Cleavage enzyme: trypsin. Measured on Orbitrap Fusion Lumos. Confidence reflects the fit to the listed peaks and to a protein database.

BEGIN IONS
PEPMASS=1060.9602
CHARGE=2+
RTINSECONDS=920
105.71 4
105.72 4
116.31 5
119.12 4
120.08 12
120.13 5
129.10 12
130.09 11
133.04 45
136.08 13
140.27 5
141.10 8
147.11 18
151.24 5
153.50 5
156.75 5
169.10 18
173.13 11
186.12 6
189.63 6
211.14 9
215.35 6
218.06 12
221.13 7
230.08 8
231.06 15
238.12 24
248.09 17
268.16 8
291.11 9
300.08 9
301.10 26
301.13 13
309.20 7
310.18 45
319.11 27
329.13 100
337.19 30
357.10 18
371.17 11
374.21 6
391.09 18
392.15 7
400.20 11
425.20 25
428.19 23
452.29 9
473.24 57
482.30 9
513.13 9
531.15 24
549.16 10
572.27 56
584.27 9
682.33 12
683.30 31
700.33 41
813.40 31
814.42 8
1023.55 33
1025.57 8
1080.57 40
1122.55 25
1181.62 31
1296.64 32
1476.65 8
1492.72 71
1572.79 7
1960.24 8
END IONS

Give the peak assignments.
147.11 → y1 +K
310.18 → y2 +Y
425.20 → y3 +D
572.27 → y4 +F
700.33 → y5 +Q
813.40 → y6 +L
1023.55 → y8 +PL
1080.57 → y9 +G
1181.62 → y10 +T
1296.64 → y11 +D
231.06 → b2 +DD
391.09 → b3 +C[+57.0215]
549.16 → b5 +GT
129.10 → y1-H2O
130.09 → y1-NH3
682.33 → y5-H2O
683.30 → y5-NH3
531.15 → b5-H2O
268.16 → int GPL
319.11 → int C[+57.0215]GT
452.29 → int PLLQ
120.08 → imm(F)
133.04 → imm(C(cam))
136.08 → imm(Y)

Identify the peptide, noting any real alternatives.
DDC[+57.0215]GTFEDTGPLLQFDYK [very strong]

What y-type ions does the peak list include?
y1, y2, y3, y4, y5, y6, y8, y9, y10 and y11.

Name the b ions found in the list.
b2, b3 and b5.